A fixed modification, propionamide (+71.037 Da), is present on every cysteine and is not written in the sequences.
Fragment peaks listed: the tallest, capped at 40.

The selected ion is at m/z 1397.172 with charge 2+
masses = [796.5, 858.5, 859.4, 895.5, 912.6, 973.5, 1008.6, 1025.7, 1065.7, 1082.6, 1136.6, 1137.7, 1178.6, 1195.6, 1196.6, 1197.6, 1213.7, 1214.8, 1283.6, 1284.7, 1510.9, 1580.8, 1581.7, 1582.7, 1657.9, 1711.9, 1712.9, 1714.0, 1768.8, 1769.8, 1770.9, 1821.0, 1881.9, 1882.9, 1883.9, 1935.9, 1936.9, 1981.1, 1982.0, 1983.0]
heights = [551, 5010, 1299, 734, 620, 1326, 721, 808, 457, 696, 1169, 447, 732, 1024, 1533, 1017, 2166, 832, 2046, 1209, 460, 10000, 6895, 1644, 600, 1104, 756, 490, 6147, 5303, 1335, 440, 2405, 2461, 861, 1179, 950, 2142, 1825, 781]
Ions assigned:
858.5,y(7)
973.5,y(8)
1136.6,y(9)
1283.6,y(10)
1580.8,y(13)
1711.9,y(14)
1768.8,y(15)
1881.9,y(16)
1981.1,y(17)
912.6,b(9)
1025.7,b(10)
1082.6,b(11)
1213.7,b(12)
1510.9,b(15)
1657.9,b(16)
1821.0,b(17)
1935.9,b(18)
796.5,b(8)-NH3
895.5,b(9)-NH3
1008.6,b(10)-NH3
1065.7,b(11)-NH3
1195.6,b(12)-H2O
1196.6,b(12)-NH3
859.4,y(7) 13C
1137.7,y(9) 13C
1197.6,b(12)-NH3 13C
1214.8,b(12) 13C
1284.7,y(10) 13C
1581.7,y(13) 13C
1712.9,y(14) 13C
1769.8,y(15) 13C
1882.9,y(16) 13C
1936.9,b(18) 13C
1982.0,y(17) 13C
Best hit: NIGNDISVVIGMPSLFYDPENVDER, high
Monoisotopic mass: 2792.3327 Da
Backbone bonds with an ion: 9 of 24
Precursor neutral mass: 2792.329 Da
Residues the ladder does not order: N1-V8, P13-L15, P19-R25

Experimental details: Sample conditions: run type: fraction series; organism: Methanosaeta and Candidatus Velamenicoccus archaeovorus (enrichment culture); material: cells; medium: methanogenic medium with limonene as carbon source; fraction: gel slice 10. The protease here was trypsin. Run on LTQ Orbitrap Velos, fragmented with CID. Fragment tolerance: 0.5 m/z.